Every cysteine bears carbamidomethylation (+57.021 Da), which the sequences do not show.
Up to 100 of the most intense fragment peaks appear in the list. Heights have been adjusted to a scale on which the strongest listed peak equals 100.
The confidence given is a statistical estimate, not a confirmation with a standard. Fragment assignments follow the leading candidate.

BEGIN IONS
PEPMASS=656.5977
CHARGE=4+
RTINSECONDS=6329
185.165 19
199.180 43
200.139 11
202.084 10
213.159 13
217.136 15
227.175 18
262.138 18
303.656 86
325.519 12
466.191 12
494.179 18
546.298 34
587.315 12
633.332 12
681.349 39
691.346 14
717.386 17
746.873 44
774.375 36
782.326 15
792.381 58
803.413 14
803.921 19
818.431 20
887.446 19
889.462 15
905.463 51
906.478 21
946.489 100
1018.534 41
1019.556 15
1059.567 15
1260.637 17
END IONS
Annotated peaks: 262.138 = y2 | 717.386 = y6 | 818.431 = y7 | 889.462 = y8 | 946.489 = y9 | 1059.567 = y10 | 587.315 = y11(2+) | 1260.637 = y12 | 681.349 = y13(2+) | 746.873 = y14(2+) | 803.413 = y15(2+) | 691.346 = b6 | 792.381 = b7 | 905.463 = b8 | 1018.534 = b9 | 774.375 = b7-H2O | 887.446 = b8-H2O | 199.180 = int II-CO | 227.175 = int II | 803.921 = y15(2+) iso1
Putative IDs:
- KVDFSNTIIIMTSNLGATALRDDK (99%)
PTMs: none | Formula: C113H191N31O38S | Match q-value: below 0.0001 | Source protein: ATP-dependent Clp protease ATP-binding subunit (IGS65_006955, A0AAX1K1P5)

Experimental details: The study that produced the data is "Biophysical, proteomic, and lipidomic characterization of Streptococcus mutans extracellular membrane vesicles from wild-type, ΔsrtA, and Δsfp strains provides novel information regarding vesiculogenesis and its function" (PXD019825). Sampled organism(s): Streptococcus mutans serotype C. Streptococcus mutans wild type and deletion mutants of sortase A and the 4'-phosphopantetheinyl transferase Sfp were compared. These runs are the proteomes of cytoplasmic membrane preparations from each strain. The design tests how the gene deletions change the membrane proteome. Digestion of the proteins employed trypsin. Instrument = Q Exactive HF.